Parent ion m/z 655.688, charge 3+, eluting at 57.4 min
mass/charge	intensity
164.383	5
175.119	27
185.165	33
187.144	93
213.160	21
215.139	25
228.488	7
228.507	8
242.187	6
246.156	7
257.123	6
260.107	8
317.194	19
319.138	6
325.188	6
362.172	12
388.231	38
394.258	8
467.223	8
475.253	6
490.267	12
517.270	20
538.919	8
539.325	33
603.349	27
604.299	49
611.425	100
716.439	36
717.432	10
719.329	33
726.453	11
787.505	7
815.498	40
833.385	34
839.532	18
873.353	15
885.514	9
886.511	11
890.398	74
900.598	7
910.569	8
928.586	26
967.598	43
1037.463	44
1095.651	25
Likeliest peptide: LVLKDFVIFGNDSEAAAR
Conf.: 0.99
Modified residues: none
Monoisotopic mass: 1964.0367 Da
Explained intensity: 54%
Cleavages seen: 13 of 17
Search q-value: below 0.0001
Protein's organism: Caulobacter vibrioides
Order not fixed by the main ion series: L1-V2, L3-F6
Explained peaks: 175.119 y1+; 246.156 y2+; 317.194 y3+; 388.231 y4+; 517.270 y5+; 604.299 y6+; 719.329 y7+; 833.385 y8+; 890.398 y9+; 1037.463 y10+; 213.160 b2+; 716.439 b6+; 815.498 b7+; 928.586 b8+; 910.569 b8-H2O+; 185.165 a2+; 787.505 a7+; 900.598 a8+; 242.187 int(LK); 319.138 int(FGN); 362.172 int(DFV); 475.253 int(DFVI); 490.267 int(KDFV)
Probably co-isolated: TIQGALDPLLLR, 2+, precursor 655.40. Ions: 215.139 b2+; 611.425 y5+; 726.453 y6+; 839.532 y7+; 967.598 y9+; 1095.651 y10+

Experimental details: Sample species: Caulobacter vibrioides. Protein cleavage by trypsin. Instrument and fragmentation method: Q Exactive Plus, HCD.